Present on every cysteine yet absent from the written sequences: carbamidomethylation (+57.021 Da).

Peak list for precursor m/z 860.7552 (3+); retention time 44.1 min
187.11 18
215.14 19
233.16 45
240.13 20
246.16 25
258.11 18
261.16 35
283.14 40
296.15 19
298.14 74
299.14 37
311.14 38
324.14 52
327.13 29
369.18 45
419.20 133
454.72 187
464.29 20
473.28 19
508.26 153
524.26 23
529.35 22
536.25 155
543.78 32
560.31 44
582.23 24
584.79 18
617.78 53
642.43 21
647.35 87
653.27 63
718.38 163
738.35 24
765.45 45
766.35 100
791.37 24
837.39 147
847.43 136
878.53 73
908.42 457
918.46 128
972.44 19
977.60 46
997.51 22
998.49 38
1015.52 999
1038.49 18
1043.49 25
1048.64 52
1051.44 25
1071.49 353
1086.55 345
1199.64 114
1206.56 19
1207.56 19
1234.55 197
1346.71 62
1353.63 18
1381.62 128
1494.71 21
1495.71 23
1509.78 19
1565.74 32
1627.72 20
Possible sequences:
  HWEEALAAYYFIAPAEASSNLAR, near certain
Formula: C119H170N30O35 | Error: -0.3 ppm | Explained intensity: 91% | Bond coverage: 18 of 22 | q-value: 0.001 | Source protein: Glutamyl-tRNA(Gln) amidotransferase subunit A (gatA, B5Y6V0) | Taxon: Coprothermobacter proteolyticus | Order not fixed by the main ion series: H1-W2, N20-L21, A22-R23
Peak annotations:
- int. FI-CO, 233.16
- int. APA, 240.13
- y2, 246.16
- int. FI, 261.16
- int. YF-CO, 283.14
- a2, 296.15
- int. PAE, 298.14
- int. YF, 311.14
- b2, 324.14
- b5²⁺, 327.13
- int. APAE, 369.18
- b7²⁺, 419.20
- b8²⁺, 454.72
- y4, 473.28
- y10²⁺, 508.26
- b9²⁺, 536.25
- y11²⁺, 543.78
- y5, 560.31
- b4, 582.23
- b10²⁺, 617.78
- y6, 647.35
- b5, 653.27
- y7, 718.38
- a6, 738.35
- b6, 766.35
- b7, 837.39
- y8, 847.43
- b8, 908.42
- y9, 918.46
- y10-H2O, 997.51
- y10-NH3, 998.49
- y10, 1015.52
- a9, 1043.49
- b9, 1071.49
- y11, 1086.55
- y12, 1199.64
- a10, 1206.56
- a10 13C, 1207.56
- b10, 1234.55
- y13, 1346.71
- a11, 1353.63
- b11, 1381.62
- b12, 1494.71
- b12 13C, 1495.71
- y14, 1509.78
- b13, 1565.74

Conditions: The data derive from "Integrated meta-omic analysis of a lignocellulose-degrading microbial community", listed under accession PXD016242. Conditions of this sample: organism: SEM1b microbial consortium (Ruminiclostridium thermocellum, Coprothermobacter proteolyticus, Methanothermobacter thermautotrophicus and others); material: cells from culture; medium: spruce cellulose medium; time: 18 h. Enzyme: trypsin. Acquisition: HCD on Q Exactive.